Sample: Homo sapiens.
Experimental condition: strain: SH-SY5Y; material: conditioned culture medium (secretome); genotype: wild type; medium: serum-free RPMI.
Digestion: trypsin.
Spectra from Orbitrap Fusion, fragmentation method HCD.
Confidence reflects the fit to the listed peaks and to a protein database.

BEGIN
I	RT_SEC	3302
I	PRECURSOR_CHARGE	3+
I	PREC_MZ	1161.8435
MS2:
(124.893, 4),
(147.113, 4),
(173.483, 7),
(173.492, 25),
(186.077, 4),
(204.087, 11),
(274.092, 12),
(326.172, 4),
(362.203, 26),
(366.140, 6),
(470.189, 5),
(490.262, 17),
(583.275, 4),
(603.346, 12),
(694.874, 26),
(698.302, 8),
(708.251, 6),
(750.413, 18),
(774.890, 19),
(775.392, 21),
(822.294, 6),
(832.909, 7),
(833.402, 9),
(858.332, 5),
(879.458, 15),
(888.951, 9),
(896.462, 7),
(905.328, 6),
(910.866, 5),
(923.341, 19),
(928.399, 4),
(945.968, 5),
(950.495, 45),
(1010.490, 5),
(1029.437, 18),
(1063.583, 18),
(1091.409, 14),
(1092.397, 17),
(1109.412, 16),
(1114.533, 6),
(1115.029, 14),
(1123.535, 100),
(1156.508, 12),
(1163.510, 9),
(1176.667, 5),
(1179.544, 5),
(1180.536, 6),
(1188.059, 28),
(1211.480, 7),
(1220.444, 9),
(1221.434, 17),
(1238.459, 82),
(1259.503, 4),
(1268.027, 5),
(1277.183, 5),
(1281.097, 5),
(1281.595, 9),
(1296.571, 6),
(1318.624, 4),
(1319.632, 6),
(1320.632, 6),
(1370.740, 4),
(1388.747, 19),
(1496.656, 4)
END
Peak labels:
y1 +K	147.113
y3 +SQ	362.203
y4 +Q	490.262
y5 +L	603.346
y6 +F	750.413
y7 +E	879.458
y8 +A	950.495
y9 +I	1063.583
y10 +L	1176.667
y12 +PD	1388.747
y12^2	694.874
y13^2 +C[Carbamidomethyl]	774.890
y15^2 +LD	888.951
y16^2 +N	945.968
y17^2 +E	1010.490
y19^2 +PE	1123.535
y20^2 +E	1188.059
y21^2 +W	1281.097
b6	708.251
b7 +N	822.294
b8 +T	923.341
b9 +W	1109.412
b10 +E	1238.459
y12-18	1370.740
y19-18^2	1114.533
y19-17^2	1115.029
y20-17^2	1179.544
b8-18	905.328
b9-18	1091.409
b9-17	1092.397
b10-18	1220.444
b10-17	1221.434
internal PDL	326.172
internal PEEN	470.189
internal PEENL	583.275
internal PEENLD	698.302
y13^2 isotope	775.392
y21^2 isotope	1281.595
Peptide: [Carbamidomethyl]-GFSDEDNTWEPEENLDC[Carbamidomethyl]PDLIAEFLQSQK (20%); or GFSD[Carbamidomethyl]EDNTWEPEENLDC[Carbamidomethyl]PDLIAEFLQSQK (10%); or GFSDE[Carbamidomethyl]DNTWEPEENLDC[Carbamidomethyl]PDLIAEFLQSQK (10%); or GFSDED[Carbamidomethyl]NTWEPEENLDC[Carbamidomethyl]PDLIAEFLQSQK (10%)
Observed mass: 3482.509 Da